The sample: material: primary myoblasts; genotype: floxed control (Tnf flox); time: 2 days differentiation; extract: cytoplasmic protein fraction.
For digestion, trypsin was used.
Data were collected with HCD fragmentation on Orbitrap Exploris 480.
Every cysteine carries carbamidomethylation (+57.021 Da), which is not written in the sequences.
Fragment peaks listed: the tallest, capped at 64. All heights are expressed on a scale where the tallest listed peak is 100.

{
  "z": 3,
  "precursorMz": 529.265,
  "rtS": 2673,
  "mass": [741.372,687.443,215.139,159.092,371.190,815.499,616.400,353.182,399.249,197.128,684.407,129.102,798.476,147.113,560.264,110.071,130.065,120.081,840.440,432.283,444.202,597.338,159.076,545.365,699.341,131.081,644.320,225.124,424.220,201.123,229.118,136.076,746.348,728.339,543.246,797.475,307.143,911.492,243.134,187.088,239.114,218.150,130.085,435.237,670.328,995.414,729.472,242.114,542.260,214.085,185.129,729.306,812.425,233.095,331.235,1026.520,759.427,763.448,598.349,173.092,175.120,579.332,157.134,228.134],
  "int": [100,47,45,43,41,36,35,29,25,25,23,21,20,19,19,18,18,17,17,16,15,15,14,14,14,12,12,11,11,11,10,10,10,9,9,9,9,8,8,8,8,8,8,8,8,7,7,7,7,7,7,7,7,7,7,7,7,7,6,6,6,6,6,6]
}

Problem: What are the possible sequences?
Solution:
1. TGSSNLWVPSIHCK, probability 0.99

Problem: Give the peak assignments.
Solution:
  741.372 y6
  159.092 Imm-W
  371.190 y6(2+)
  129.102 y1-H2O
  147.113 y1
  560.264 b6
  110.071 Imm-H
  840.440 y7
  444.202 y3
  159.076 b2
  131.081 a2
  644.320 y5
  746.348 b7
  728.339 b7-H2O
  543.246 b6-NH3
  307.143 y2
  130.085 y1-NH3
  435.237 int(PSIH)
  542.260 b6-H2O
  1026.520 y8

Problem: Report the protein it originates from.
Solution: Cathepsin D (Ctsd, P18242), residues 98 to 111.

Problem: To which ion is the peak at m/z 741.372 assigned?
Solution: That peak, m/z 741.372, is y6: the last 6 residues (PSIHCK), charge 1+.

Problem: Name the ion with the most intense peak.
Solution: m/z 741.372 is due to y6, that is, the last 6 residues (PSIHCK), charge 1+.

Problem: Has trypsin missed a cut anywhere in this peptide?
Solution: No missed sites.